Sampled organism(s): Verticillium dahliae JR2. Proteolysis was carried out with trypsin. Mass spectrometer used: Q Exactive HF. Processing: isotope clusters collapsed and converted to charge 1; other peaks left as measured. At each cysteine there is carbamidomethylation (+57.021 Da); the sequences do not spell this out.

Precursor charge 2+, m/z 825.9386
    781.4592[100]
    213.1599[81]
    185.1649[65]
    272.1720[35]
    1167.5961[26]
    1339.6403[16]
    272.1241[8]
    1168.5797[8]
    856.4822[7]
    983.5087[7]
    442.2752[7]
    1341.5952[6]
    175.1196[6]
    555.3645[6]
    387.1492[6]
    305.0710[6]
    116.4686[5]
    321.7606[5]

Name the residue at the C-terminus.
R = arginine.

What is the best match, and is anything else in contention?
VLVDGPSSDPELAVPR
Confidence: 0.99
Next best: none found

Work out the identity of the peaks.
m/z 175.12: y1
m/z 185.16: a2
m/z 213.16: b2
m/z 272.12: int VDG
m/z 272.17: y2
m/z 387.15: int PSSD
m/z 442.28: y4
m/z 555.36: y5
m/z 781.46: y7
m/z 983.51: y9
m/z 1167.60: y11
m/z 1339.64: y13

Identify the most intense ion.
The ion at m/z 781.4592 is y7, corresponding to the last 7 residues (PELAVPR), charge 1+.

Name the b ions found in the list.
b2.

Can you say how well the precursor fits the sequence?
The expected m/z is 825.9385, making the error +0.1 ppm.

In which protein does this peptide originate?
Large ribosomal subunit protein eL14 domain-containing protein (BJF96_g8771, A0A2J8E1S0), residues 44 to 59.